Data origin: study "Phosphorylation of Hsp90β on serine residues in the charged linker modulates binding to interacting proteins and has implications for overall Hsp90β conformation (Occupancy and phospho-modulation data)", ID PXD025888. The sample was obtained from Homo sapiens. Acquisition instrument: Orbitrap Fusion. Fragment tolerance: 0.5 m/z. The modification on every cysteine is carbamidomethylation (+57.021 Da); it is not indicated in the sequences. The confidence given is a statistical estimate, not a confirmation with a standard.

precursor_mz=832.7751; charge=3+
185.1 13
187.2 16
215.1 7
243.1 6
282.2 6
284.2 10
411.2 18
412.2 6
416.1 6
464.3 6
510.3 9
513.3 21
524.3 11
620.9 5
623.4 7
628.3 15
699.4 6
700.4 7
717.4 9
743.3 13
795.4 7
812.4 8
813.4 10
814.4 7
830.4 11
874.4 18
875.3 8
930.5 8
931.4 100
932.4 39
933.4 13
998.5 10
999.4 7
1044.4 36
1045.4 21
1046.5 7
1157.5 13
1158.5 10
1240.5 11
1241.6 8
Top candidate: TLSNMGILPALEVILGMDDTQVR[+10.0083]
Chance of being right: 0.99
Modifications: a heavy SILAC label on R23
Molecular formula: C101[13C]6H184N24[15N]4O35S2
Explained intensity: 79%
Protein match: Serine/threonine-protein phosphatase 4 regulatory subunit 3A (PPP4R3A, Q6IN85)
Protein's organism: Homo sapiens
Order not shown by the fragments: T1-L2, S3-N4, M5-I7, L11-E12, T20-Q21
Peaks accounted for:
185.1 13 y1
187.2 16 a2
215.1 7 b2
243.1 6 n/a
282.2 6 n/a
284.2 10 y2
411.2 18 n/a
412.2 6 n/a
416.1 6 b4
464.3 6 b9^2+
510.3 9 n/a
513.3 21 y4
524.3 11 n/a
620.9 5 b12^2+
623.4 7 n/a
628.3 15 y5
699.4 6 b7-H2O
700.4 7 b7-NH3
717.4 9 b7
743.3 13 y6
795.4 7 n/a
812.4 8 n/a
813.4 10 b8-NH3
814.4 7 n/a
830.4 11 b8
874.4 18 y7
875.3 8 y7 13C
930.5 8 n/a
931.4 100 y8
932.4 39 y8 13C
933.4 13 n/a
998.5 10 b10
999.4 7 b10 13C
1044.4 36 y9
1045.4 21 y9 13C
1046.5 7 n/a
1157.5 13 y10
1158.5 10 y10 13C
1240.5 11 b12
1241.6 8 b12 13C